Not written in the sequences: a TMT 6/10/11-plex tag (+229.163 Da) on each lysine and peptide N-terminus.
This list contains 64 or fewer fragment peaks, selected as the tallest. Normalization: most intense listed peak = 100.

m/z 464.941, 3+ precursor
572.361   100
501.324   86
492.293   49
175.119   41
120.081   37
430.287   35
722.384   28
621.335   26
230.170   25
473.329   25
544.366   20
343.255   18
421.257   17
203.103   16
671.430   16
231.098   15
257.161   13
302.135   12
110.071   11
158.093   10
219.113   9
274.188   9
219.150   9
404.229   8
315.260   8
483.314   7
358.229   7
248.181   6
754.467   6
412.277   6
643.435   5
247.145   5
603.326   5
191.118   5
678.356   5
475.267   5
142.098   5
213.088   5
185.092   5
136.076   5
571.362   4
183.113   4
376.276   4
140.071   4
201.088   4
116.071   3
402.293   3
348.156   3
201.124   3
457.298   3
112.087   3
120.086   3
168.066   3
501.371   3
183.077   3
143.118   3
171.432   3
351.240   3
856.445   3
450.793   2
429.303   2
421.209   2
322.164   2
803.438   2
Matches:
* LSAAVTEAFVR | 99%
PTMs: only the fixed ones | Backbone bonds with an ion: 10 of 10 | Protein's organism: Homo sapiens | Neutral mass: 1391.801 Da | Stretches of unproven order: none
Fragment ions: 112.087 R-NH3 immonium, 120.081 F immonium, 158.093 y1-NH3+, 175.119 y1+, 183.077 EA-H2O internal, 183.113 VT-H2O internal, 191.118 AF-CO internal, 201.088 EA internal, 201.124 VT internal, 203.103 TE-CO internal, 213.088 TE-H2O internal, 219.113 AF internal, 219.150 FV-CO internal, 230.170 whole tag, 231.098 TE internal, 247.145 FV internal, 257.161 y2-NH3+, 274.188 y2+, 302.135 TEA internal, 315.260 a1+, 343.255 b1+, 348.156 EAF internal, 402.293 a2+, 404.229 y3-NH3+, 412.277 b2-H2O+, 421.257 y3+, 430.287 b2+, 473.329 a3+, 475.267 y4-NH3+, 483.314 b3-H2O+, 492.293 y4+, 501.324 b3+, 544.366 a4+, 572.361 b4+, 603.326 y5-H2O+, 621.335 y5+, 643.435 a5+, 671.430 b5+, 722.384 y6+, 754.467 b6-H2O+, 803.438 y7-H2O+

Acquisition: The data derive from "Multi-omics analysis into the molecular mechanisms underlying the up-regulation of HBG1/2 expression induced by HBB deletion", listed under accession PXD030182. Origin (species): Homo sapiens. FASP trypsin digestion, 6-plex TMT labelling, HPLC peptide fractionation, TiO2 phosphopeptide enrichment; nano-LC (EASY-nLC 1000) C18 gradient with formic acid/acetonitrile, Orbitrap Exploris 480, DDA top-15 HCD. Experimental condition: strain: HUDEP2; material: cells; mixed conditions: wild type and HBB knockout. Enzymatic digestion was performed using trypsin. Which fragmentation method? HCD.